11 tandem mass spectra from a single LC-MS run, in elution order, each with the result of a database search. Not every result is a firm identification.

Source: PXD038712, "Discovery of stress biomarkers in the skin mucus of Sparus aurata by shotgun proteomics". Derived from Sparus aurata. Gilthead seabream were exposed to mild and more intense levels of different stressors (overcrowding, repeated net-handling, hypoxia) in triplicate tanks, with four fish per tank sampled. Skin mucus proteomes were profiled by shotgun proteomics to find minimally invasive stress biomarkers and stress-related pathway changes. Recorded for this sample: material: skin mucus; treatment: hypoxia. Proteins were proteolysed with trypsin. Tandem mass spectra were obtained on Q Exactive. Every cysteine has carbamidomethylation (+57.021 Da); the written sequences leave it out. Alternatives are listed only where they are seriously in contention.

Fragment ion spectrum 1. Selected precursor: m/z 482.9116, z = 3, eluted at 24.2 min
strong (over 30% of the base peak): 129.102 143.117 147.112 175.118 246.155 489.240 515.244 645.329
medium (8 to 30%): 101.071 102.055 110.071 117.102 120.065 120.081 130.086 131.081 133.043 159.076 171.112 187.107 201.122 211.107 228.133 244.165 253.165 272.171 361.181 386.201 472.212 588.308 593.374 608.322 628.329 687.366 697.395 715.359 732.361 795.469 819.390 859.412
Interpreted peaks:
175.118: y1 +R
246.155: y2 +A
361.181: y3 +D
489.240: y4 +Q
588.308: y5 +V
645.329: y6 +G
732.361: y7 +S
819.390: y8 +S
386.201: b4
515.244: b5 +E
628.329: b6 +L
715.359: b7 +S
859.412: b9 +SG
472.212: y4-17
687.366: a7
201.122: LS internal
228.133: VQ internal
101.071: immonium Q
102.055: immonium E
Likeliest peptide: KGEAELSSGVQDAR
Certainty: near certain
Modified residues: none | Chemical formula: C58H99N19O24 | Error: +1.3 ppm | Measured neutral mass: 1445.713 Da

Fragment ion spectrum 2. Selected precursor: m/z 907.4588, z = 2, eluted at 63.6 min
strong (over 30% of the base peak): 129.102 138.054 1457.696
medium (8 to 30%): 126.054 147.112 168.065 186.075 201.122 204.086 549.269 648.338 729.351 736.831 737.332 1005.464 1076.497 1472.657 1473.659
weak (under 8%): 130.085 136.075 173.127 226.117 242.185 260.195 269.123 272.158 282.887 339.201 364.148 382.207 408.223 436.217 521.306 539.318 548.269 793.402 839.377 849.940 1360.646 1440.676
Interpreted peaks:
147.112: y1 +K
260.195: y2 +L
549.269: y4 +CE
1005.464: y8
1076.497: y9 +A
1360.646: y12 +GNL
1457.696: y13 +P
729.351: y13(2+)
793.402: y14(2+) +K
849.940: y15(2+) +L
129.102: y1-18
130.085: y1-17
242.185: y2-18
1440.676: y13-17
339.201: b3-18
201.122: a2
269.123: PGN internal
382.207: PGNL internal
Likeliest peptide: DLKPGNLAVNENCELK
Certainty: near certain
Modified residues: only the fixed ones | Chemical formula: C76H128N22O27S | Error: -0.5 ppm | Measured neutral mass: 1812.903 Da

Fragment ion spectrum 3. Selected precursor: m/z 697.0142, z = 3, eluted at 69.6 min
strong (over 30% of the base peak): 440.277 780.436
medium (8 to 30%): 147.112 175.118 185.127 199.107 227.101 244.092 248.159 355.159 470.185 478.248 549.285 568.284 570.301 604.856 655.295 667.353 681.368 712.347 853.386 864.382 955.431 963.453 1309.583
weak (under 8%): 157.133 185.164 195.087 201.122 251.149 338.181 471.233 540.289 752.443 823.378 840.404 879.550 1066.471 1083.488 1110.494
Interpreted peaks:
147.112: y1 +K
248.159: y2 +T
478.248: y4 +TE
549.285: y5 +A
712.347: y6 +Y
840.404: y7 +Q
955.431: y8 +D
1083.488: y9 +Q
1309.583: y11 +PE
655.295: y11(2+)
568.284: b5
681.368: b6 +I
780.436: b7 +V
823.378: y7-17
1066.471: y9-17
963.453: b17-17(2+)
540.289: a5
752.443: a7
195.087: HG internal
199.107: PE-28 internal
227.101: PE internal
244.092: QD internal
355.159: PEQ internal
470.185: PEQD internal
471.233: HGYI internal
667.353: PHGYIV internal
Likeliest peptide: LPHGYIVPEQDQYATETK
Certainty: near certain
Modified residues: none | Chemical formula: C94H141N23O31 | Error: +2.1 ppm | Measured neutral mass: 2088.021 Da

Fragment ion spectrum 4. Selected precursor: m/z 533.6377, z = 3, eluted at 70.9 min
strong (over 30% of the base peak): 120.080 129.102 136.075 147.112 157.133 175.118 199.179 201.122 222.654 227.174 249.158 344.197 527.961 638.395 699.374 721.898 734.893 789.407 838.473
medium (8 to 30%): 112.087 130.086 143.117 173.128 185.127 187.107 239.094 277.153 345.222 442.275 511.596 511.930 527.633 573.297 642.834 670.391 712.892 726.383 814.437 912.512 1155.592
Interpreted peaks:
175.118: y1 +R
222.654: y3(2+) +IR
344.197: y5(2+) +NE
573.297: y9(2+)
185.127: b2 +LA
670.391: b6
912.512: b8 +IE
1155.592: b10 +NE
712.892: b12(2+) +IR
642.834: y10-17(2+)
699.374: y11-17(2+)
734.893: y12-17(2+)
157.133: a2
527.633: prec-18(3+)
527.961: prec-17(3+)
112.087: immonium R-17
Likeliest peptide: LAIRESIENEIRR
Certainty: near certain
Modified residues: none | Chemical formula: C67H119N23O22 | Error: +0.8 ppm | Measured neutral mass: 1597.891 Da
Likely interfering peptide: LIAEPVPGIR (2+, m/z 532.83): b2 227.174, y3 345.222, y4 442.275, y6 638.395, y8 838.473

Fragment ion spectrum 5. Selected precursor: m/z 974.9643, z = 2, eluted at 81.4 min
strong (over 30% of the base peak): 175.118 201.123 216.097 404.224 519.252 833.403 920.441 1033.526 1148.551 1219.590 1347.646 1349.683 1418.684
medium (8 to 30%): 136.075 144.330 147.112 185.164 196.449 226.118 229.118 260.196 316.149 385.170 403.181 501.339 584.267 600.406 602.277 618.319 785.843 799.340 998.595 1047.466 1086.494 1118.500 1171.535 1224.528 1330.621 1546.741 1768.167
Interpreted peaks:
175.118: y1 +R
404.224: y3 +TQ
519.252: y4 +D
618.319: y5 +V
833.403: y7 +SQ
920.441: y8 +S
1033.526: y9 +L
1148.551: y10 +D
1219.590: y11 +A
1347.646: y12 +Q
1418.684: y13 +A
1546.741: y14 +Q
316.149: b3 +SDL
403.181: b4 +S
602.277: b6 +QA
1330.621: y12-17
385.170: b4-18
584.267: b6-18
201.123: LS internal
216.097: SQ internal
229.118: DL internal
Likeliest peptide: SDLSQAQADLSSQVDTQR
Certainty: near certain
Modified residues: none | Chemical formula: C77H129N25O34 | Error: +0.3 ppm | Measured neutral mass: 1947.914 Da

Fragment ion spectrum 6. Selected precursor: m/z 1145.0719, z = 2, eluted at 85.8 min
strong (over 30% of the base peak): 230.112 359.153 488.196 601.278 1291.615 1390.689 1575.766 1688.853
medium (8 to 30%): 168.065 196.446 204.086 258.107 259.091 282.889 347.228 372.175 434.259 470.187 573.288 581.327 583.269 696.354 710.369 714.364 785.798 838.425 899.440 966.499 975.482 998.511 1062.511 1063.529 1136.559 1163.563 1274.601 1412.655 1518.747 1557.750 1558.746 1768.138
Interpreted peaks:
347.228: y3 +SLK
434.259: y4 +S
581.327: y5 +F
710.369: y6 +E
838.425: y7 +Q
975.482: y8 +H
1062.511: y9 +S
1163.563: y10 +T
1291.615: y11 +Q
1390.689: y12 +V
1518.747: y13 +Q
1575.766: y14 +G
1688.853: y15 +L
230.112: b2 +TQ
359.153: b3 +E
488.196: b4 +E
601.278: b5 +L
714.364: b6 +L
899.440: b8 +GQ
998.511: b9 +V
1274.601: y11-17
1557.750: y14-18
1558.746: y14-17
470.187: b4-18
583.269: b5-18
696.354: b6-18
573.288: a5
1136.559: prec-17(2+)
258.107: QE internal
259.091: EE internal
372.175: EEL internal
Likeliest peptide: TQEELLGQVQTSHQEFSSLK
Certainty: near certain
Modified residues: none | Chemical formula: C98H157N27O36 | Error: +0.3 ppm | Measured neutral mass: 2288.129 Da

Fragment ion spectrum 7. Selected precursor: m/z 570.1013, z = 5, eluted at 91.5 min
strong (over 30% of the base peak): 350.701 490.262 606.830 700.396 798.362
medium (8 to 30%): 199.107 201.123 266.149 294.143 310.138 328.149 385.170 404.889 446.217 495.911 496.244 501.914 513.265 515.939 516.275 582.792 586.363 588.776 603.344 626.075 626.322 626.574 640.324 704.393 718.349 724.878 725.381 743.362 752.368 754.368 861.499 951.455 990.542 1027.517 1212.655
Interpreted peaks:
490.262: y4
603.344: y5 +I
700.396: y6 +P
350.701: y6(2+)
1212.655: y11
606.830: y11(2+)
404.889: y11(3+)
754.368: b7-18
446.217: b8-18(2+)
640.324: b11-18(2+)
752.368: b13-18(2+)
199.107: PT internal
201.123: TV internal
310.138: PTE-18 internal
328.149: PTE internal
385.170: PTEG internal
513.265: PTEGK internal
Likeliest peptide: QTVQDTVHIFQHSIPTEGKPITNQK
Certainty: toss-up
Measured neutral mass: 2845.470 Da

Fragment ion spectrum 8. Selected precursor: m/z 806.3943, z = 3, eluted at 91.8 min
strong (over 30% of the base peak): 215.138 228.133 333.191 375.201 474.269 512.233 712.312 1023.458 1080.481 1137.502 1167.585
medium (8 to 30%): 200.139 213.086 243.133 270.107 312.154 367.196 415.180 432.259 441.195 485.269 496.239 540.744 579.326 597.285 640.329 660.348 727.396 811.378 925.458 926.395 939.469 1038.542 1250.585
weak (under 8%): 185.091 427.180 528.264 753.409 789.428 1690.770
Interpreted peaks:
367.196: y3 +GYK
496.239: y4 +E
597.285: y5 +T
712.312: y6 +D
811.378: y7 +V
1023.458: y9 +PD
512.233: y9(2+)
1080.481: y10 +G
540.744: y10(2+)
1137.502: y11 +G
1250.585: y12 +I
1690.770: y16
243.133: b2 +IE
415.180: b4 +GD
528.264: b5 +I
727.396: b7 +KA
939.469: b9 +PD
1038.542: b10 +V
1167.585: b11 +E
660.348: b13-18(2+)
215.138: a2
185.091: PD-28 internal
200.139: KA internal
213.086: PD internal
228.133: IGG internal
270.107: GPD internal
312.154: PDV internal
427.180: PDVD internal
441.195: PDVE internal
Likeliest peptide: IEGDIKAPDVEIGGPDVDTEGYK
Certainty: near certain
Modified residues: none | Chemical formula: C105H165N25O40 | Error: -1.4 ppm | Measured neutral mass: 2416.161 Da

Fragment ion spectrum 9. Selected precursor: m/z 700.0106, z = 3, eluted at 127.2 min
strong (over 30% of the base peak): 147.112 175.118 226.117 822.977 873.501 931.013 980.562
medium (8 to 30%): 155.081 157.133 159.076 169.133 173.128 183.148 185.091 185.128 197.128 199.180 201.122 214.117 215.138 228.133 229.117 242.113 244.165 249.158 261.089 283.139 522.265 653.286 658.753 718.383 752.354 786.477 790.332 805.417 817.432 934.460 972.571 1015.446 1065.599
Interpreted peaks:
147.112: y1 +K
522.265: y4 +FNN
718.383: y6 +PV
805.417: y7 +S
934.460: y8 +E
249.158: a2
Likeliest peptide: LYTLDVMEAQESPVFNNK
Certainty: very likely
Modified residues: none | Chemical formula: C93H144N22O31S | Error: +0.5 ppm | Measured neutral mass: 2097.010 Da
Likely interfering peptide: VQCSLSDPQLVSGALIDVAK (3+, m/z 700.71): b2 228.133, b7 790.332, y9 873.501, y10 972.571, b9 1015.446

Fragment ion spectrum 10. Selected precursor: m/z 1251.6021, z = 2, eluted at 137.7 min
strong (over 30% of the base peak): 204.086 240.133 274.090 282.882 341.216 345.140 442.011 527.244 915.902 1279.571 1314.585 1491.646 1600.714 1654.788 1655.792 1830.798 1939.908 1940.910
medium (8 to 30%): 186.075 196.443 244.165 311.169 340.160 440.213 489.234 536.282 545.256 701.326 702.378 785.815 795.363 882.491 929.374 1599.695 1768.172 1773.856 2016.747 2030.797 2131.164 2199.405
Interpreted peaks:
244.165: y2 +PK
341.216: y3 +P
702.378: y6 +FVD
1654.788: y14
1939.908: y17 +PTS
345.140: b4-18
545.256: b6-18
1655.792: y14 isotope
1940.910: y17 isotope
Likeliest peptide: SSSTLSPTSPIYDYDSVFVDPPK
Certainty: toss-up
Measured neutral mass: 2501.190 Da

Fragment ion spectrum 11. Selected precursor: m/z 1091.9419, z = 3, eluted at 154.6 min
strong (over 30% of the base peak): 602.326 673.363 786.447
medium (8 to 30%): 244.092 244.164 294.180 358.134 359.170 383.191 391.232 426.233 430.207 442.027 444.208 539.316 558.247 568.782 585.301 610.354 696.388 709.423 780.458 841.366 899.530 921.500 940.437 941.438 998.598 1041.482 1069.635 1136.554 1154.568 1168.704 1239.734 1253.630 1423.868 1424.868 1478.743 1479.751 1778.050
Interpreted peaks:
244.164: y2 +PK
391.232: y3 +F
602.326: y5 +PN
673.363: y6 +A
786.447: y7 +L
899.530: y8 +L
998.598: y9 +V
1069.635: y10 +A
1168.704: y11 +V
1239.734: y12 +A
1778.050: y17
444.208: b4
558.247: b5 +N
841.366: b8 +PGE
940.437: b9 +V
1041.482: b10 +T
1154.568: b11 +L
1253.630: b12 +V
585.301: y5-17
1136.554: b11-18
1478.743: b15-18
244.092: NE internal
358.134: NEN internal
359.170: PNF internal
383.191: PGEV internal
426.233: PLTN internal
430.207: APNF internal
539.316: PLTNL internal
610.354: PLTNLA internal
941.438: b9 isotope
1479.751: b15-18 isotope
Likeliest peptide: TVNENPGEVTLVATAPLTNLAVAVLLAPNFPK
Certainty: near certain
Modified residues: none | Chemical formula: C149H245N37O45 | Error: +0.6 ppm | Measured neutral mass: 3272.804 Da